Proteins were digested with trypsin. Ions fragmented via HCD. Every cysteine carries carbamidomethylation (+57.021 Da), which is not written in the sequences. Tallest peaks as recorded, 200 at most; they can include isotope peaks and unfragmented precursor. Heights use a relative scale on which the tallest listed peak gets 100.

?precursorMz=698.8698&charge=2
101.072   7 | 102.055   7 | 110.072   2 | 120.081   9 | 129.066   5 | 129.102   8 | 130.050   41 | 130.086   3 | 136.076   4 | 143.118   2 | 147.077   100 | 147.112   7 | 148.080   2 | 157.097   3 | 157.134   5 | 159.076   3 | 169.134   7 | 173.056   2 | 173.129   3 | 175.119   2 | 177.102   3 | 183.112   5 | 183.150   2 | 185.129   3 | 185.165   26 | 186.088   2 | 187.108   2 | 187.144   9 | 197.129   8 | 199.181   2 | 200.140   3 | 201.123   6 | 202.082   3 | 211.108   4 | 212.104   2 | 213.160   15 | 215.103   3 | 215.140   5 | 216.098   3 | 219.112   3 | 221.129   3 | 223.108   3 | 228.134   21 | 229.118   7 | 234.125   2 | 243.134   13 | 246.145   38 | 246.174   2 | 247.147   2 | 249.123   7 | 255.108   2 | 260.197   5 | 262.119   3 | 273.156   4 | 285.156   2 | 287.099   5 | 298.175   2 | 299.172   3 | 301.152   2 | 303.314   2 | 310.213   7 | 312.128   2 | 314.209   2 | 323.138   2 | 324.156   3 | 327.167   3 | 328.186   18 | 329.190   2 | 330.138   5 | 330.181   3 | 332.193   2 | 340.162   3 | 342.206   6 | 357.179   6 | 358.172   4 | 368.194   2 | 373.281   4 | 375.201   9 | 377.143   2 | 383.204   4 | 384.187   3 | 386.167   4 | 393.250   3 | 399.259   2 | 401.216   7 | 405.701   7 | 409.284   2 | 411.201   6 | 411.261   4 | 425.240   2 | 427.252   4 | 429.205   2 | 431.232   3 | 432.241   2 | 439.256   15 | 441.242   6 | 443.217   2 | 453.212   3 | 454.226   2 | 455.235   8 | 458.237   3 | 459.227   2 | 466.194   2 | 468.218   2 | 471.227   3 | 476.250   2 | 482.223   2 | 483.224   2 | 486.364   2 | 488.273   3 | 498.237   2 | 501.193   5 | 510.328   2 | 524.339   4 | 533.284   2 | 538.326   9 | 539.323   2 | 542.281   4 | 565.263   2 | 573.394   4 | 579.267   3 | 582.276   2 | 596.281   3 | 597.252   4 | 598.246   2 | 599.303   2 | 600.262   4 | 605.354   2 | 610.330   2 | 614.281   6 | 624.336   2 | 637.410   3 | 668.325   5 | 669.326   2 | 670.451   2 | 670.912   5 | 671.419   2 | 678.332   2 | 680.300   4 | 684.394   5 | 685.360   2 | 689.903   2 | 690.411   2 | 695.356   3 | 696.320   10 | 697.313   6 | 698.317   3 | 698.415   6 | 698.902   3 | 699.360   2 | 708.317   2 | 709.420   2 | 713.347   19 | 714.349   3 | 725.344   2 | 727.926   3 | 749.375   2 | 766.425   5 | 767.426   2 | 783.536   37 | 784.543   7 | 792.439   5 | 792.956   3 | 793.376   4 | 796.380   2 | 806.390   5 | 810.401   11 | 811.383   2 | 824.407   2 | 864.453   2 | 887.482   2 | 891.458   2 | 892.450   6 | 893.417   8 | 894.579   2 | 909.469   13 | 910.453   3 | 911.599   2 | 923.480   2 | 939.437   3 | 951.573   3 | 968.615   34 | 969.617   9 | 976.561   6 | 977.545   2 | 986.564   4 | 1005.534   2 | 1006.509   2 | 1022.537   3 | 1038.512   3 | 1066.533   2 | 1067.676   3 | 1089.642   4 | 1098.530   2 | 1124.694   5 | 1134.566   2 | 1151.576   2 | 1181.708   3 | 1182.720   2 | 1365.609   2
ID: VIDVDGNPVIEVQ - 99%
Elemental formula: C61H101N15O22
Theoretical neutral mass: 1395.7246 Da
Matched intensity: 46%
Bond coverage: 10 of 12
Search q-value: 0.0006
Observed mass: 1395.725 Da
Peak annotations: 101.072 immonium Q, 102.055 immonium E, 129.066 y1-18, 130.050 y1-17, 147.077 y1, 148.080 y1 isotope, 169.134 int PV-28, 173.056 int DG, 185.165 a2, 187.108 int DV-28, 197.129 int PV, 212.104 int NP, 213.160 b2, 215.103 int DV, 215.140 int IE-28, 228.134 y2-18, 229.118 y2-17, 243.134 int IE, 246.145 y2, 247.147 y2 isotope, 287.099 int DGN, 310.213 int PVI, 328.186 b3, 329.190 b3 isotope, 342.206 int VIE, 357.179 y3-18, 368.194 int GNPV, 386.167 int VDGN, 399.259 a4, 427.252 b4, 439.256 int PVIE, 443.217 int IDVD, 488.273 y4, 538.326 int PVIEV, 542.281 b5, 599.303 b6, 684.394 y6, 696.320 b7-17, 713.347 b7, 714.349 b7 isotope, 793.376 b8-17, 810.401 b8, 891.458 b9-18, 892.450 b9-17, 909.469 b9, 1005.534 b10-17, 1134.566 b11-17